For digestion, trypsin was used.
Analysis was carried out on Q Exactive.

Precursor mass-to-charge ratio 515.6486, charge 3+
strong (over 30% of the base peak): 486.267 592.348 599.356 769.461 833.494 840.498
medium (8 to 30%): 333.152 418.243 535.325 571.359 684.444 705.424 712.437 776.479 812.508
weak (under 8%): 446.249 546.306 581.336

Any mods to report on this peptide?
No modifications to list.

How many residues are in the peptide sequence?
A total of 15 residues.

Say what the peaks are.
535.325 (y5), 592.348 (y6 +G), 705.424 (y7 +L), 776.479 (y8 +A), 833.494 (y9 +G), 486.267 (b4), 599.356 (b5 +I), 712.437 (b6 +L), 769.461 (b7 +G), 840.498 (b8 +A), 581.336 (b5-H2O), 571.359 (a5), 684.444 (a6), 812.508 (a8)

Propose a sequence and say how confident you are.
- RSLEILGALGGFALK (probable)